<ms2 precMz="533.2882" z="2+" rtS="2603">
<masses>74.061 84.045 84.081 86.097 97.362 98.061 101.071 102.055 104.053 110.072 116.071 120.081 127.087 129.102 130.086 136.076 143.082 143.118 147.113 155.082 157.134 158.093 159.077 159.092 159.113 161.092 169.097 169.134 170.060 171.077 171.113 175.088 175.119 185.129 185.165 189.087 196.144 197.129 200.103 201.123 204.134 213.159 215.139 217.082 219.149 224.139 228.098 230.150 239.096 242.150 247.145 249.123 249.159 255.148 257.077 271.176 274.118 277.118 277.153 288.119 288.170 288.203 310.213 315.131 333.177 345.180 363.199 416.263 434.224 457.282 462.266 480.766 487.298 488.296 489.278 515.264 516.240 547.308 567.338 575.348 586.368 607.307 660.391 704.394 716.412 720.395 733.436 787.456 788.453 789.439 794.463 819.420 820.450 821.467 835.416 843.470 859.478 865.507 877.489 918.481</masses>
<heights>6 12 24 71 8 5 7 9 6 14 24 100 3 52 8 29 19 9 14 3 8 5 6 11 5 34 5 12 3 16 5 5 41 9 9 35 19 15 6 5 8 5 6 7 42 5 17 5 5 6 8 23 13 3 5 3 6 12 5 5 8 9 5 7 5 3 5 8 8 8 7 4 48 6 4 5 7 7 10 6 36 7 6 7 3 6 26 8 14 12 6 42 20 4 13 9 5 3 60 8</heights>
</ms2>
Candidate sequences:
1. STGSFVAQLR	99%
Mods: none | Formula: C46H76N14O15 | Intensity explained: 42% | Bonds covered: 7 of 9 | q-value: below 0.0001 | Protein match: ABC transporter related protein (Pden_2413, A1B4Q7) | Taxon: Paracoccus denitrificans | Residues whose order the peaks leave open: S1-T2, G3-S4
What each peak is: 120.081 F immonium | 86.097 L/I immonium | 877.489 y8 | 487.298 y4 | 175.119 y1 | 586.368 y5 | 189.087 b2 | 161.092 a2 | 733.436 y6 | 228.098 b3-18 | 171.077 b2-18 | 84.045 Q-17 immonium | 288.203 y2 | 416.263 y3 | 101.071 Q immonium | 315.131 b4-18 | 74.061 T immonium | 158.093 y1-17 | 859.478 y8-18 | 480.766 y9-18^2+ | 271.176 y2-17 | 716.412 y6-17

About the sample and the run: Sample organism: Paracoccus denitrificans SD1. Experimental condition: material: cells. The proteins underwent trypsin digestion. Acquired on Orbitrap Exploris 480 with HCD.